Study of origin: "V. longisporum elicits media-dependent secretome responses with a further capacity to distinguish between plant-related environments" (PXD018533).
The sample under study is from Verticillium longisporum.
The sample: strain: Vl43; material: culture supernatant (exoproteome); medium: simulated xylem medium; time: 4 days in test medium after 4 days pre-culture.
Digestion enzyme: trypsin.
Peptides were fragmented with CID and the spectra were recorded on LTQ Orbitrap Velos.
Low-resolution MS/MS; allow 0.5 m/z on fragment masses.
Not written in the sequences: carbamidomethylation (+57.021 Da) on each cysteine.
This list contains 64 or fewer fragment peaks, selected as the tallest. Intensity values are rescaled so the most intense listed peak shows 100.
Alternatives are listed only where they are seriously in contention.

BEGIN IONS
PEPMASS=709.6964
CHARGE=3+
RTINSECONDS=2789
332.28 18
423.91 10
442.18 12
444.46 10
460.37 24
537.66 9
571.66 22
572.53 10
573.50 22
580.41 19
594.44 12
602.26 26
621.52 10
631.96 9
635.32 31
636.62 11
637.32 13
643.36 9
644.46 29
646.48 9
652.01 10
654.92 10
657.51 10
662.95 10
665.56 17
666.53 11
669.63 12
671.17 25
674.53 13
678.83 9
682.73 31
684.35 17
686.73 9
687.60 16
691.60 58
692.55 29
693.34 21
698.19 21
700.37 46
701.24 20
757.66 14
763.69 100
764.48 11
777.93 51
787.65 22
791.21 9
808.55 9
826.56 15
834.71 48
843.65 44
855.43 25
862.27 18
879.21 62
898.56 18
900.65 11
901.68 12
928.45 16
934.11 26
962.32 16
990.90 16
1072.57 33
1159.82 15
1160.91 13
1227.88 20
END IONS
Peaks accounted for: 332.28 y_4, 460.37 y_5 +Q, 573.50 y_6 +L, 644.46 y_7 +A, 787.65 y_8 +E(+14.02), 900.65 y_9 +L, 637.32 y_12^2 +DEQ, 686.73 y_13^2 +V, 763.69 y_15^2 +PG, 843.65 y_16^2 +C, 879.21 y_17^2 +A, 928.45 y_18^2 +V, 602.26 b_6, 855.43 b_9 +PGV, 671.17 b_13^2, 777.93 b_15^2 +E(+14.02)A, 834.71 b_16^2 +L, 898.56 b_17^2 +Q, 934.11 b_18^2 +A
Proposed peptide: ASLVACPGVDEQLE(+14.02)ALQAGGK [fairly high]
Modified residues: methylation on E14 | Formula: C90H151N25O32S | Theoretical neutral mass: 2126.0678 Da | Explained intensity: 44% | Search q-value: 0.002